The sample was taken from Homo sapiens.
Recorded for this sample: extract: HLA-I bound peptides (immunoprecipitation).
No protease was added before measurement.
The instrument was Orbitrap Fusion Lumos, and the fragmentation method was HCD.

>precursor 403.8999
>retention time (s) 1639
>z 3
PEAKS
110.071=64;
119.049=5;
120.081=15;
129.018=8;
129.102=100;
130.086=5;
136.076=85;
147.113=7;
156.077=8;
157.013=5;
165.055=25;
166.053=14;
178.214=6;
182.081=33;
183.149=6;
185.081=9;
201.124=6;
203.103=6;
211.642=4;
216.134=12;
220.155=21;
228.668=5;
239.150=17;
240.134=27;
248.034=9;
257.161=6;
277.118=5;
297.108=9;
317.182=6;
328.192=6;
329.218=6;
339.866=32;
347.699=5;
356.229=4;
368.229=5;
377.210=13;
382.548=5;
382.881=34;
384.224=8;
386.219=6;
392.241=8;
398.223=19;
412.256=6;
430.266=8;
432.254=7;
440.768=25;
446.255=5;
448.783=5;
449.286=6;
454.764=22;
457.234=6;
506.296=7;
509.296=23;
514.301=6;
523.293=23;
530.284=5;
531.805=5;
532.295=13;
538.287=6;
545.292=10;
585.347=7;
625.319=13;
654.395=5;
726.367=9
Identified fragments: 120.081 = b2-H2O^2+ | 136.076 = imm(Y) | 182.081 = y1 | 239.150 = b2-H2O | 240.134 = b2-NH3 | 257.161 = b2 | 297.108 = y2 | 317.182 = internal-TSK | 328.192 = b6-NH3^2+ | 329.218 = internal-KVT | 356.229 = internal-QKV | 368.229 = b3-NH3 | 392.241 = b7-NH3^2+ | 398.223 = precursor-NH3^3+ | 430.266 = internal-TSKI | 448.783 = b8-NH3^2+ | 506.296 = b9-NH3^2+ | 532.295 = y9-H2O^2+ | 538.287 = y4 | 625.319 = y5 | 654.395 = b6-H2O | 726.367 = y6
Suggested sequence: KQKVTSKIDY
Conf.: 99%
PTMs: none
Calculated mass: 1208.6765 Da
Error: +1.1 ppm
Share of listed intensity explained: 35%
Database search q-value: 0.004
Source protein: Dedicator of cytokinesis protein 2 (DOCK2, Q92608)
Residues the ladder does not order: K1-Q2, K3-V4, K7-I8